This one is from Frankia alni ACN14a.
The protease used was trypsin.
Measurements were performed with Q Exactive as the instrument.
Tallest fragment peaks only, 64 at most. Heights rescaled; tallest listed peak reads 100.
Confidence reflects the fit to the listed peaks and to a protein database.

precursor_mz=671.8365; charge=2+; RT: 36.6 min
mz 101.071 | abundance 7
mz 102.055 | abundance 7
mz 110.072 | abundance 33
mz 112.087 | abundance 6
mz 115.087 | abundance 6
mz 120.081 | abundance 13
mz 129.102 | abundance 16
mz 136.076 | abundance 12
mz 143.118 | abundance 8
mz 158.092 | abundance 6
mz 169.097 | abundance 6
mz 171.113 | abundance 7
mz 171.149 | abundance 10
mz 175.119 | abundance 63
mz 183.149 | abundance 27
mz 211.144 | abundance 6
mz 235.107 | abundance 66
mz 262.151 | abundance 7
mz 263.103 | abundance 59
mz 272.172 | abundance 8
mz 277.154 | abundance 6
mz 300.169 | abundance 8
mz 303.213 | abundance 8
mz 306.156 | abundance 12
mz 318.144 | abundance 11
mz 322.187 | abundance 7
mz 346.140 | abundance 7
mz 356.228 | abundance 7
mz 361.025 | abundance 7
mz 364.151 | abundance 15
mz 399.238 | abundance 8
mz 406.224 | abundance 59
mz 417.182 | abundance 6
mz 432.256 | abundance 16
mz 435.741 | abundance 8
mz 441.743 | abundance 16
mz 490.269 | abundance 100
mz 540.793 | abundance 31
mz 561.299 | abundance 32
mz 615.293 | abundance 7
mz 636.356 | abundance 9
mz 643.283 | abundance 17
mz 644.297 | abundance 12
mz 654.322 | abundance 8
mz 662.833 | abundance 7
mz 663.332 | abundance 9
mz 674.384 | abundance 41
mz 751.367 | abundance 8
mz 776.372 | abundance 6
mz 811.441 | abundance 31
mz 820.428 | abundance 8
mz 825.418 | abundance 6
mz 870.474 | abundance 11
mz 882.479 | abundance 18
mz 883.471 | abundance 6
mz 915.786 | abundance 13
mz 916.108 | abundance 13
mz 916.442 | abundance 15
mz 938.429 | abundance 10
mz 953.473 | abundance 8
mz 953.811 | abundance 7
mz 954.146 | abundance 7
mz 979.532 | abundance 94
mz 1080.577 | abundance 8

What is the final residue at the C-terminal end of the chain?
It is arginine (R).

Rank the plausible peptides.
1. DFTPAHLEAVSR (fairly confident, 90%)

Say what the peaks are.
| m/z | ion |
|---|---|
| 175.119 | y1 |
| 262.151 | y2 |
| 432.256 | y4 |
| 561.299 | y5 |
| 674.384 | y6 |
| 811.441 | y7 |
| 406.224 | y7(2+) |
| 882.479 | y8 |
| 441.743 | y8(2+) |
| 979.532 | y9 |
| 490.269 | y9(2+) |
| 1080.577 | y10 |
| 540.793 | y10(2+) |
| 263.103 | b2 |
| 364.151 | b3 |
| 158.092 | y1-NH3 |
| 346.140 | b3-H2O |
| 235.107 | a2 |
| 662.833 | precursor-H2O(2+) |
| 663.332 | precursor-NH3(2+) |
| 143.118 | internal-AV-CO |
| 169.097 | internal-PA |
| 171.113 | internal-AV |
| 306.156 | internal-PAH |
| 322.187 | internal-AHL |
| 102.055 | immonium E |
| 110.072 | immonium H |
| 112.087 | immonium R-NH3 |
| 120.081 | immonium F |

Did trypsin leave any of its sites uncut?
No missed sites.

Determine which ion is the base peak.
Peak at m/z 490.269, assigned y9(2+): the last 9 residues (PAHLEAVSR), charge 2+.

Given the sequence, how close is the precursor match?
The theoretical value, m/z 671.8411, yields a relative error of -6.9 ppm.